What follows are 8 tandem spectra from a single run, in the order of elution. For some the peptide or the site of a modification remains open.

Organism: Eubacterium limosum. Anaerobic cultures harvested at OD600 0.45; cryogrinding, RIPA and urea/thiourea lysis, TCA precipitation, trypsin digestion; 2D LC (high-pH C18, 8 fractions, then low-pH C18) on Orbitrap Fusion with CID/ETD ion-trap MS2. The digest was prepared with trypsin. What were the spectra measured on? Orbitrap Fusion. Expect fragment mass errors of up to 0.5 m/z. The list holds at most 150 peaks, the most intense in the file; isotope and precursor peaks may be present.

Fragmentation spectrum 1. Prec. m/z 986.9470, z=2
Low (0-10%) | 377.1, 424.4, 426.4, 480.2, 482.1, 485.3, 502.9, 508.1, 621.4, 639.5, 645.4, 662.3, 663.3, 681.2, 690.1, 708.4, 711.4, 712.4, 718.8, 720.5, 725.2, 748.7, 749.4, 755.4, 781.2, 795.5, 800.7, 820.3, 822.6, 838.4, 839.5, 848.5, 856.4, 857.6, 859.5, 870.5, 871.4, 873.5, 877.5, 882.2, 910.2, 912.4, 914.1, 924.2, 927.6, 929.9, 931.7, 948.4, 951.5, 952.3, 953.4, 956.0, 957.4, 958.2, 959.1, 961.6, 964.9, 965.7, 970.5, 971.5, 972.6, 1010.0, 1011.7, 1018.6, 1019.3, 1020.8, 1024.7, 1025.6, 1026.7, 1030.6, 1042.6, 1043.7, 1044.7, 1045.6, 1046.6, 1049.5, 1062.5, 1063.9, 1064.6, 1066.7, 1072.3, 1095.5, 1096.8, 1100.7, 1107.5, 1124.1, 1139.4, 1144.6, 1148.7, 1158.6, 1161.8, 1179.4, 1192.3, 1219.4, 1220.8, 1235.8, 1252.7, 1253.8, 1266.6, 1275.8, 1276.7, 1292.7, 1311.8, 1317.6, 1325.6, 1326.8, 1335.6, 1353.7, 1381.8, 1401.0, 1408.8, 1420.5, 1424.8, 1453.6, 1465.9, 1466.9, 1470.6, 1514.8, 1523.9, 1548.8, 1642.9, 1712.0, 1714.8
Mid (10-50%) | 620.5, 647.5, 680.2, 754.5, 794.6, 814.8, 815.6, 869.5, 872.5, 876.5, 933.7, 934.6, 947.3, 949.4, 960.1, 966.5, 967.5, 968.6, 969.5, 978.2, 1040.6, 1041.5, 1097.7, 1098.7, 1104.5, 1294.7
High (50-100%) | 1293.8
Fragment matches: 754.5 -> y7; 869.5 -> y8 +D; 1097.7 -> y10 +IN(deam); 1293.8 -> y12 +PV; 647.5 -> y12 2+; 1408.8 -> y13 +D; 872.5 -> y16 2+ +DYG; 508.1 -> b4; 680.2 -> b6 +GD; 876.5 -> b8 +PV; 1104.5 -> b10 +IN(deam); 1219.4 -> b11 +D; 1470.6 -> b13 +NH; 485.3 -> y5-H2O; 966.5 -> y9-H2O; 1275.8 -> y12-H2O; 662.3 -> b6-H2O; 663.3 -> b6-NH3; 859.5 -> b8-NH3; 1453.6 -> b13-NH3; 480.2 -> a4; 749.4 -> a7; 848.5 -> a8 or b16-H2O 2+; 978.2 -> prec-H2O 2+; 681.2 -> b6 isotope; 755.4 -> y7 isotope; 877.5 -> b8 isotope; 1294.7 -> y12 isotope
Candidate sequences:
1. NDDYGDPVIN(deam)DNHATALK, strong, 95%

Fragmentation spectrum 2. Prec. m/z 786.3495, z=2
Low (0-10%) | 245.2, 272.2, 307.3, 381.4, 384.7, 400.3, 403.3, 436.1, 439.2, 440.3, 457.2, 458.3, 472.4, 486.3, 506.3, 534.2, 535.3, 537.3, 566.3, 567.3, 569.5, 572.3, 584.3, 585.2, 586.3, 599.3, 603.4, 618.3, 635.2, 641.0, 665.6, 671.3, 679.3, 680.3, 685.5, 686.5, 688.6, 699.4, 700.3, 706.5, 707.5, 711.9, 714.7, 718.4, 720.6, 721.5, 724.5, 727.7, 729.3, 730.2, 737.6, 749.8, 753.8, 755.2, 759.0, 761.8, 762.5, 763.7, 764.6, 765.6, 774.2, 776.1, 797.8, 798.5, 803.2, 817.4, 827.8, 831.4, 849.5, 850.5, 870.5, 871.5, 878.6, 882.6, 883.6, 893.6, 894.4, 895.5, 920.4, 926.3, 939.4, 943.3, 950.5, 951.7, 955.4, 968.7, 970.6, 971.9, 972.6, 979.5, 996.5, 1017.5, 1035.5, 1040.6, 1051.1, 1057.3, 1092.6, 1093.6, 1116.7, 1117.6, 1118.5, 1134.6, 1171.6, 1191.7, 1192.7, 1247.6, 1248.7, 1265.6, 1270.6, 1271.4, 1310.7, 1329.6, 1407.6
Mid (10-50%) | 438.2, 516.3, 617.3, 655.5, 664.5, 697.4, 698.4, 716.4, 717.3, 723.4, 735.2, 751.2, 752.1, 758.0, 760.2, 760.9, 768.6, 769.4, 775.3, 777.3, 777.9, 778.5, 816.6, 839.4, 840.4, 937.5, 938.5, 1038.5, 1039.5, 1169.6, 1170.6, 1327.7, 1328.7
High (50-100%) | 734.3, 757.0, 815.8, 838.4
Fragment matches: 307.3 -> y2 +C(cam)K; 438.2 -> y3 +M; 537.3 -> y4 +V; 723.4 -> y6 +GE; 838.4 -> y7 +N(deam); 937.5 -> y8 +V; 1038.5 -> y9 +T; 1169.6 -> y10 +M; 1270.6 -> y11 +T; 1327.7 -> y12 +G; 664.5 -> y12 2+; 245.2 -> b2 +MI; 403.3 -> b4 +GT; 534.2 -> b5 +M; 734.3 -> b7 +TV; 849.5 -> b8 +N(deam); 1035.5 -> b10 +GE; 1134.6 -> b11 +V; 1265.6 -> b12 +M; 920.4 -> y8-NH3; 655.5 -> y12-H2O 2+; 516.3 -> b5-H2O; 617.3 -> b6-H2O; 716.4 -> b7-H2O; 831.4 -> b8-H2O; 1017.5 -> b10-H2O; 1247.6 -> b12-H2O; 506.3 -> a5; 777.3 -> prec-H2O 2+; 439.2 -> y3 isotope; 618.3 -> b6-H2O isotope; 724.5 -> y6 isotope; 735.2 -> b7 isotope; 839.4 -> y7 isotope; 850.5 -> b8 isotope; 938.5 -> y8 isotope; 1039.5 -> y9 isotope; 1170.6 -> y10 isotope; 1248.7 -> b12-H2O isotope; 1271.4 -> y11 isotope; 1328.7 -> y12 isotope
Candidate sequences:
1. MIGTMTVN(deam)GEVMC(cam)K, very strong, 99%

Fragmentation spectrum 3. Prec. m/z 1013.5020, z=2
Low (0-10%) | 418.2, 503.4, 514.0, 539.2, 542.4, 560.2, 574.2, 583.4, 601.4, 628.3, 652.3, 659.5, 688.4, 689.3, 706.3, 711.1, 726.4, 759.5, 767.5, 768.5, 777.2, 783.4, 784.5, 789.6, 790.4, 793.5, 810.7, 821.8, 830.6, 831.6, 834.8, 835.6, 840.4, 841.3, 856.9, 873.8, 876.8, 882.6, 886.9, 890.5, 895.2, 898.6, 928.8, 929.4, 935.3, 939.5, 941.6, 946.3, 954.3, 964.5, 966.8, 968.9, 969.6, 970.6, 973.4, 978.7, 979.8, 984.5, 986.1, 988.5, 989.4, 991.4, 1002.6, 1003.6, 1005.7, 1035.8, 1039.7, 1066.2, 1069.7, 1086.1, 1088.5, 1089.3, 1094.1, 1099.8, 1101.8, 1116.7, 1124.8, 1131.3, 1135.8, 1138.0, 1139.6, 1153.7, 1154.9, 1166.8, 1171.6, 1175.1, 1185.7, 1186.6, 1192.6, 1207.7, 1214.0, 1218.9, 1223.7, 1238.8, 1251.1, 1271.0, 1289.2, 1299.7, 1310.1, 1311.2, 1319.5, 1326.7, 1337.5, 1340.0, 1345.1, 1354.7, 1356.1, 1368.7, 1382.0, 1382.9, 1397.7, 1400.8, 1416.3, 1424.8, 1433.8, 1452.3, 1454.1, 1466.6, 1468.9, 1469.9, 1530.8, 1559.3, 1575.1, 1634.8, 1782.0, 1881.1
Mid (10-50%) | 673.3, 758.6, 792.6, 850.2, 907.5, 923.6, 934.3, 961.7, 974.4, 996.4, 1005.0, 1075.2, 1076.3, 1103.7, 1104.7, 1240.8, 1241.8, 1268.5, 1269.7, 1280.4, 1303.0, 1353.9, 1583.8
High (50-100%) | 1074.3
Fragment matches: 503.4 -> y5; 659.5 -> y7 +GV; 758.6 -> y8 +V; 1002.6 -> y10 +ED; 1103.7 -> y11 +T; 1240.8 -> y12 +H; 1353.9 -> y13 +I; 1468.9 -> y14 +D; 1583.8 -> y15 +N(deam); 792.6 -> y15 2+; 850.2 -> y16 2+ +D; 907.5 -> y17 2+ +D; 673.3 -> b6; 923.6 -> b8 +IH; 1153.7 -> b10 +TE; 1268.5 -> b11 +D; 1424.8 -> b13 +VG; 1223.7 -> y12-NH3; 768.5 -> b7-H2O; 1005.0 -> prec-H2O 2+; 759.5 -> y8 isotope; 1003.6 -> y10 isotope; 1104.7 -> y11 isotope; 1241.8 -> y12 isotope; 1269.7 -> b11 isotope; 1354.7 -> y13 isotope; 1469.9 -> y14 isotope
Candidate sequences:
1. VIDDN(deam)DIHTEDVGVGSIVK, strong, 90%

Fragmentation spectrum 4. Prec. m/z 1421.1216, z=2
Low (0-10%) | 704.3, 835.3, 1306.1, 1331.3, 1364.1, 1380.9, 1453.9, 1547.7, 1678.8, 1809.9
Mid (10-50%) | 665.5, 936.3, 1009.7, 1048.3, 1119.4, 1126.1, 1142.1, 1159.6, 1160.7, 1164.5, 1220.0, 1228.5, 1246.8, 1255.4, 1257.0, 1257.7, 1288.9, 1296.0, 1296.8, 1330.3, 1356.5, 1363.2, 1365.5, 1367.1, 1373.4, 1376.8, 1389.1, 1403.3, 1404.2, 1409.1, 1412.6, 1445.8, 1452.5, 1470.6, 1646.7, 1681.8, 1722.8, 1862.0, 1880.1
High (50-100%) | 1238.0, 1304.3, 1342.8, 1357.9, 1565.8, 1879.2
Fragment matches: 835.3 -> y7; 936.3 -> y8 +T; 1452.5 -> y12; 1565.8 -> y13 +I; 1678.8 -> y14 +I; 1879.2 -> y16 +AE; 1126.1 -> y20 2+; 1255.4 -> y22 2+ +EE; 1363.2 -> y24 2+ +TD; 1646.7 -> b15; 1246.8 -> b22 2+; 1304.3 -> b23 2+ +D; 1547.7 -> y13-H2O; 1257.7 -> b12-H2O; 1880.1 -> y16 isotope
Candidate sequences:
1. DTDEEAVSDAEIIEEEETKDKDDSK via the M+1 peak, very strong, 99%

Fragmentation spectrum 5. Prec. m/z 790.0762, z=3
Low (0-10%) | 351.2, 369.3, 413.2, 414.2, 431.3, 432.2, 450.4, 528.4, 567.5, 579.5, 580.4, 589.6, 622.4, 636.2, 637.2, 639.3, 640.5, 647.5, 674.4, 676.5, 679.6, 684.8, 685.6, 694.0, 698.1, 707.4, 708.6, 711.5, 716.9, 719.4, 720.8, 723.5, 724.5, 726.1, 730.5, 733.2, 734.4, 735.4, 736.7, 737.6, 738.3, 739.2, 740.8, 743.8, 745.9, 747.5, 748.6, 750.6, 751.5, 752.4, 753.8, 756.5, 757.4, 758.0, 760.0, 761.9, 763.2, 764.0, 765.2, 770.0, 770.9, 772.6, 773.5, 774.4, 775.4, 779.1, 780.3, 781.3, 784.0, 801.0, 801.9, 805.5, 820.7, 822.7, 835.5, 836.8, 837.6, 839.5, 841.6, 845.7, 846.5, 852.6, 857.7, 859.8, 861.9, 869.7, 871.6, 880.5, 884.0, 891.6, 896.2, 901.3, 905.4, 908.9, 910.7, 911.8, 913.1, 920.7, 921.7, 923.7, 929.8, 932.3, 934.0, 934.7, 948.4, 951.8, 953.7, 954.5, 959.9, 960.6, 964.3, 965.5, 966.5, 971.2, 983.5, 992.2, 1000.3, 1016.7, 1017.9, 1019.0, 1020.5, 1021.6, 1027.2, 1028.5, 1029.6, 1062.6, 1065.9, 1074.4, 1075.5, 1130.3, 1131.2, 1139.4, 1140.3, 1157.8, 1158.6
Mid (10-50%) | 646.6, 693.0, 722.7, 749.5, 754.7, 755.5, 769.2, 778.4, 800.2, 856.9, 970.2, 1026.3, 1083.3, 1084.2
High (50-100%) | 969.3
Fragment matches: 579.5 -> y10 2+; 693.0 -> y12 2+ +NL; 749.5 -> y13 2+ +I; 800.2 -> y14 2+ +T; 856.9 -> y15 2+ +I; 920.7 -> y16 2+ +Q; 969.3 -> y17 2+ +P; 1026.3 -> y18 2+ +N; 1083.3 -> y19 2+ +N; 722.7 -> y19 3+; 431.3 -> b4; 769.2 -> b7 +PQI; 413.2 -> b4-H2O; 414.2 -> b4-NH3; 646.6 -> y17 3+ or y6; 432.2 -> b4 isotope; 770.0 -> b7 isotope
Candidate sequences:
1. TTNNPQITINLHENMPVVGFK via the M+1 peak, very strong, 99%

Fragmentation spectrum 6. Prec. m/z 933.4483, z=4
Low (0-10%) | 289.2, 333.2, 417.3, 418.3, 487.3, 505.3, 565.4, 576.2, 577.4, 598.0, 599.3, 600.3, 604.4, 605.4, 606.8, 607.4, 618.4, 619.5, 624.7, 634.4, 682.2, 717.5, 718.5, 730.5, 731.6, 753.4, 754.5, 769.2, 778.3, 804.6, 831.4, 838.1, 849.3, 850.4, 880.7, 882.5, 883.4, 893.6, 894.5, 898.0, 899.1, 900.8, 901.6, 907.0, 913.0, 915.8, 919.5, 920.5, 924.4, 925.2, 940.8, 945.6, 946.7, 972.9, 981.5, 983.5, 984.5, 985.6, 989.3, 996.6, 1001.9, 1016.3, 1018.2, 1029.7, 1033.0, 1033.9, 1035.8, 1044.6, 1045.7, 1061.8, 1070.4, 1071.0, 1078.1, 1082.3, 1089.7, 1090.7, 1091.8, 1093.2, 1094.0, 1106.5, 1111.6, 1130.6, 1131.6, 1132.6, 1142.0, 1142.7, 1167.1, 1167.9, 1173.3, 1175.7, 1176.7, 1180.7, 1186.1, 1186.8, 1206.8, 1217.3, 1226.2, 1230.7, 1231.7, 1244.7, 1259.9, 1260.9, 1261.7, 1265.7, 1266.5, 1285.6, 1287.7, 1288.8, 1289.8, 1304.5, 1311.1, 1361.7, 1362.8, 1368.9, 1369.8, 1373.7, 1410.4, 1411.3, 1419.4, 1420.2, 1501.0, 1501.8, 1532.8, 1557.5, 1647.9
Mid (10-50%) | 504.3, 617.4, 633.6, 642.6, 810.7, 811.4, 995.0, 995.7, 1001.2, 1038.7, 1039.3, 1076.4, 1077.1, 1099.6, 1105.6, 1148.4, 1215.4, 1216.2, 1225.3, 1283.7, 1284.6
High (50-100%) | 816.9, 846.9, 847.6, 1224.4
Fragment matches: 289.2 -> y2 +NR; 417.3 -> y3 +Q; 504.3 -> y4 +S; 617.4 -> y5 +L; 730.5 -> y6 +I; 893.6 -> y7 +Y; 1175.7 -> y20 2+; 1224.4 -> y21 2+ +P; 816.9 -> y21 3+; 1259.9 -> y22 2+ +A; 1111.6 -> b11; 1283.7 -> b13 +TA; 642.6 -> b13 2+; 1260.9 -> b24 2+; 1368.9 -> b26 2+ +SE; 946.7 -> b27 3+ +T; 1001.2 -> b28 3+ +Y; 1557.5 -> b29 2+ +I; 1038.7 -> b29 3+; 1076.4 -> b30 3+ +L; 1215.4 -> y21-H2O 2+; 995.0 -> b28-H2O 3+ or y8; 1105.6 -> y9-H2O or b31 3+; 418.3 -> y3 isotope; 505.3 -> y4 isotope; 618.4 -> y5 isotope; 731.6 -> y6 isotope; 1284.6 -> b13 isotope
Candidate sequences:
1. NVGAIGHEAFDTAPPALEEDKPMESETYILSQNR via the M+1 peak, very strong, 98%

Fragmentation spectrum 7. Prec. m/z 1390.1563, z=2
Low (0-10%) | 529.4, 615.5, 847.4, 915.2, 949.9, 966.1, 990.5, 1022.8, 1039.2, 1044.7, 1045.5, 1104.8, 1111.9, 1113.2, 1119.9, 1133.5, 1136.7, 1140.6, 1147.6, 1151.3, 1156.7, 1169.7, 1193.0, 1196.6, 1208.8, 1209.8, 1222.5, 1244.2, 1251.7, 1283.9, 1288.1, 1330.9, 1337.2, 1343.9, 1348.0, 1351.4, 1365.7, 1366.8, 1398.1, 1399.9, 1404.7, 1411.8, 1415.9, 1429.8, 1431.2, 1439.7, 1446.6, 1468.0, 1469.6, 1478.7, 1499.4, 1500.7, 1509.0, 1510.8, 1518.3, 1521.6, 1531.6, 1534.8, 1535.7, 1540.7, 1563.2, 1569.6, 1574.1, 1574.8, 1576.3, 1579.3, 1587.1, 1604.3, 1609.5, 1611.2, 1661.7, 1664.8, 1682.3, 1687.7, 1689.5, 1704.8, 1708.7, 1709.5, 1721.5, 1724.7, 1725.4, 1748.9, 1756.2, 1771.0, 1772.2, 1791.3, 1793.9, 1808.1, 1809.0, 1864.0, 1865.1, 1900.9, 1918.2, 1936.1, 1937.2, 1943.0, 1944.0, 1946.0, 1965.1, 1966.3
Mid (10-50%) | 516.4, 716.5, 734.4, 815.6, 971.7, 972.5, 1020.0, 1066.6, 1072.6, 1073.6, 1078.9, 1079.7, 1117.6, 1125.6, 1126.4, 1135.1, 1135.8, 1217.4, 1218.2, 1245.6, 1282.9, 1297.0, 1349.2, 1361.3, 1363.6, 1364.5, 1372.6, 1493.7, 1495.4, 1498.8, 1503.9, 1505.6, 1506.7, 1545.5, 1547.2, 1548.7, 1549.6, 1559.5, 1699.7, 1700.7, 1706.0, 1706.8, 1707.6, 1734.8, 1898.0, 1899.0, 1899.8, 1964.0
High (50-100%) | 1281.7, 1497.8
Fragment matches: 516.4 -> y4; 615.5 -> y5 +V; 716.5 -> y6 +T; 815.6 -> y7 +V; 971.7 -> y9 +GV; 1281.7 -> y12 +PNV; 1771.0 -> y16; 1497.8 -> b14; 1808.1 -> b17 +PNV; 1865.1 -> b18 +G; 1964.0 -> b19 +V; 990.5 -> b10-H2O; 1251.7 -> b12-H2O; 1365.7 -> b13-NH3; 1946.0 -> b19-H2O; 1140.6 -> a11; 1282.9 -> y12 isotope; 1366.8 -> b13-NH3 isotope; 1498.8 -> b14 isotope; 1809.0 -> b17 isotope; 1965.1 -> b19 isotope
Candidate sequences:
1. AGAESANYPFC(cam)TIDPNVGVVTVPDER via the M+1 peak, moderate, 70%

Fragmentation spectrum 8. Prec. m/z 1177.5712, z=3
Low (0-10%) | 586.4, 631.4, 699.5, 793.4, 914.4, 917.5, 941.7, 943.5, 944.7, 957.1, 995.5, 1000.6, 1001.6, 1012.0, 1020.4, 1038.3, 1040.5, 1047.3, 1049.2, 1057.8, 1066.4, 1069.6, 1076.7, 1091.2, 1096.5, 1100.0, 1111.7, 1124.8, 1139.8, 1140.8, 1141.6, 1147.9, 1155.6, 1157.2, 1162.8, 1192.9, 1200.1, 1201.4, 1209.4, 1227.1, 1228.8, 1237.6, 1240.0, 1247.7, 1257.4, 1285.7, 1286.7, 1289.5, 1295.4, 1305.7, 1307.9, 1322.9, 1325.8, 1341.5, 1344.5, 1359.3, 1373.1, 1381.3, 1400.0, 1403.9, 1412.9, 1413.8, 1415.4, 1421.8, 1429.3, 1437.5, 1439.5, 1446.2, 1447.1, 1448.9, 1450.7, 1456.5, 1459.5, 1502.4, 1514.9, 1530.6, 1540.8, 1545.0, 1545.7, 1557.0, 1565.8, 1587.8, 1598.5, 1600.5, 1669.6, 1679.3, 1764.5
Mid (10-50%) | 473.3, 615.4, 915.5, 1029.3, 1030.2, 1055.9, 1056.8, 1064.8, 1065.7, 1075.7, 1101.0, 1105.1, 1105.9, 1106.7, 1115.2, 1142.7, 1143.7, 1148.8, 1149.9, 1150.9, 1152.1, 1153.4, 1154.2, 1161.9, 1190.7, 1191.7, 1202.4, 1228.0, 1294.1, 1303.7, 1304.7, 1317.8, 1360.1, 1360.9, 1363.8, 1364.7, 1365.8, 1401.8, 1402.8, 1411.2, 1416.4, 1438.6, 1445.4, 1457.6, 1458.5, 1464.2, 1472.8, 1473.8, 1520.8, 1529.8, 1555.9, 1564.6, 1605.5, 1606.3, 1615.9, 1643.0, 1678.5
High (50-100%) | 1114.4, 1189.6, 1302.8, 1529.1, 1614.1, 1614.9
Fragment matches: 473.3 -> y5; 586.4 -> y6 +I; 699.5 -> y7 +L; 1075.7 -> y10 +C(cam)DT; 1189.6 -> y11 +N; 1302.8 -> y12 +I; 1401.8 -> y13 +V; 1472.8 -> y14 +A; 995.5 -> y18 2+; 1200.1 -> y22 2+; 1294.1 -> y24 2+ +GM; 1502.4 -> y28 2+; 1545.7 -> y29 2+ +S; 943.5 -> b9; 1000.6 -> b10 +G; 1325.8 -> b13 +MHG; 1540.8 -> b15 +SQ; 1029.3 -> b19 2+; 1064.8 -> b20 2+ +A; 1114.4 -> b21 2+ +V; 1228.0 -> b23 2+ +IN; 1365.8 -> b25 2+ +C(cam)D; 1416.4 -> b26 2+ +T; 1529.1 -> b28 2+ +LI; 1564.6 -> b29 2+ +A; 1614.1 -> b30 2+ +V; 1643.0 -> b31 2+ +G; 1678.5 -> b32 2+ +A; 1555.9 -> b29-H2O 2+; 1605.5 -> b30-H2O 2+; 915.5 -> y9 or b17 2+; 1001.6 -> b10 isotope; 1076.7 -> y10 isotope; 1190.7 -> y11 isotope; 1303.7 -> y12 isotope; 1473.8 -> y14 isotope
Candidate sequences:
1. DNPLSLGFVGMHGSQEC(cam)N(deam)LAVINC(cam)DTLIAVGAR via the M+1 peak, weak, 45%
2. DNPLSLGFVGMHGSQEC(cam)NLAVIN(deam)C(cam)DTLIAVGAR via the M+1 peak, very weak, 35%
3. DNPLSLGFVGMHGSQ(deam)EC(cam)NLAVINC(cam)DTLIAVGAR via the M+1 peak, very weak, 10%